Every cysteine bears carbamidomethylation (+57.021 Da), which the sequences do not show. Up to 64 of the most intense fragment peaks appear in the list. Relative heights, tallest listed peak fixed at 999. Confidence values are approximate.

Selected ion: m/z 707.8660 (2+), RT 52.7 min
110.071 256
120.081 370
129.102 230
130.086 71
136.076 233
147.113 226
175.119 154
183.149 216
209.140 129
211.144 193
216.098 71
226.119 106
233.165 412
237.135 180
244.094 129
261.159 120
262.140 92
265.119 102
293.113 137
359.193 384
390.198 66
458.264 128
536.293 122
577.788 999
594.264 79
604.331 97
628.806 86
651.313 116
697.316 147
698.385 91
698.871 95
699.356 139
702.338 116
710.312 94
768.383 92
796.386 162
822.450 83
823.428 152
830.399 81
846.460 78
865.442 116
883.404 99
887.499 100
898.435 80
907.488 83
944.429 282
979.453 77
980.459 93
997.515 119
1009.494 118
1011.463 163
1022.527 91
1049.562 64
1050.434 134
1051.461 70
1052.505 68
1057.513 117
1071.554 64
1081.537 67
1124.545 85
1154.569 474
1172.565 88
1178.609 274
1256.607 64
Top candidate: LFPLNQEDVPDK (prob. 99%)
Mods: none
Elemental formula: C64H99N15O21
Monoisotopic mass: 1413.7140 Da
Backbone bonds with an ion: 10 of 11
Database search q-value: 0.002
Observed mass: 1413.717 Da
Order not fixed by the main ion series: E7-D8
Ions assigned: 577.788 = y10^2, 1154.569 = y10, 233.165 = a2, 359.193 = y3, 120.081 = imm(F), 944.429 = y8, 129.102 = y1-H2O, 147.113 = y1, 183.149 = internal-PL-CO, 211.144 = internal-PL, 697.316 = internal-PLNQED, 699.356 = precursor-NH3^2, 458.264 = y4, 261.159 = b2, 1057.513 = y9, 651.313 = y11^2, 702.338 = y6, 698.871 = precursor-H2O^2, 262.140 = y2, 830.399 = y7, 130.086 = y1-NH3

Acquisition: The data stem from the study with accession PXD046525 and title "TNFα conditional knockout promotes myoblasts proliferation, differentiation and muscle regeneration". The sample was sourced from Mus musculus. The sample: material: primary myoblasts; genotype: floxed control (Tnf flox); time: 2 days differentiation; extract: cytoplasmic protein fraction. The protein sample was treated with trypsin for digestion. Acquired on Orbitrap Exploris 480 with HCD.